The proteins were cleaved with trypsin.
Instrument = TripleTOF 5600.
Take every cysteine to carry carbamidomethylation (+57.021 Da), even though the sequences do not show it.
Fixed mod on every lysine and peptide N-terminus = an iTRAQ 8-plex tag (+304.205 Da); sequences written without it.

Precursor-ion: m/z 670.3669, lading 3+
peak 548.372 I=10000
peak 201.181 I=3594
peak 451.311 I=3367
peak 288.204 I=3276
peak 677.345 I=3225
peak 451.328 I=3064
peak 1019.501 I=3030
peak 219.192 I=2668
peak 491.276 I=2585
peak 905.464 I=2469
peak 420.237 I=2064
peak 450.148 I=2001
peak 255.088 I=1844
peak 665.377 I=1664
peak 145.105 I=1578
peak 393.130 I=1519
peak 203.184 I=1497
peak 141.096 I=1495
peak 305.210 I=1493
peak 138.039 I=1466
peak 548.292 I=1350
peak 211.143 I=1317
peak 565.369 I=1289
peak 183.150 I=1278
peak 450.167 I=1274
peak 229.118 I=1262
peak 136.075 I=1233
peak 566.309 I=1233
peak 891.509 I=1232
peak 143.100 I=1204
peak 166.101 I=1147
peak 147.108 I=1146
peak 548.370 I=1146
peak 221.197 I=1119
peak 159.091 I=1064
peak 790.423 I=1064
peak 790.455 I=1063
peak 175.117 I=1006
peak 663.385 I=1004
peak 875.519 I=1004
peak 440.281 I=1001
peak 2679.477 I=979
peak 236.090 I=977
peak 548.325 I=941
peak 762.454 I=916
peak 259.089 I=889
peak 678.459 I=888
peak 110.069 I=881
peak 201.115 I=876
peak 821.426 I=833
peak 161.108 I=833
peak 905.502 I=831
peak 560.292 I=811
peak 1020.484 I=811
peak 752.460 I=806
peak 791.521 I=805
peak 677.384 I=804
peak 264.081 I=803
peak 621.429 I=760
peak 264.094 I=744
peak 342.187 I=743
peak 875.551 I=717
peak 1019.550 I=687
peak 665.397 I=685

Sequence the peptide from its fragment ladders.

With a charge of 3+, the precursor at m/z 670.3669 amounts to 2008.079 Da as a neutral molecule.

With water plus a proton (19.018) as the starting point, the y ladder from the C-terminus reads:
y1 451.311: +432.293 = K(+304.21)
y2 548.372: +97.061 = P
y3 663.385: +115.013 = D
y4 762.454: +99.069 = V
y5 891.509: +129.055 = E
The gap from the last y ion to the whole peptide (MH+) is 1117.58, which corresponds to an unresolved gap

b-ion series, N-terminus onward, starting at 1.007 (a proton):
b1 420.237: +419.230 = D with the terminal +304.21
b2 491.276: +71.039 = A
b3 677.345: +186.069 = W
b5 905.464: +228.119 = a gap that could be D + L/I, or E + V
b6 1019.501: +114.037 = N

b 1019.501 plus y 891.509 differs from the neutral mass plus two protons by 99.08 = V

The steps fix DAW[228.119 Da]NVEVDPK, where a mass stands for residues that they leave open.

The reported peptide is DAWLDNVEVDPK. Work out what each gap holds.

- LD: calculated 228.111, observed 228.119
Peptide mass: 2008.073 Da (calculated).

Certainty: secure
Labelled peaks:
- 548.372: y2
- 451.311: y1
- 677.345: b3
- 1019.501: b6
- 491.276: b2
- 905.464: b5
- 420.237: b1
- 305.210: cleaved tag
- 891.509: y5
- 159.091: immonium W
- 790.455: b4
- 663.385: y3
- 762.454: y4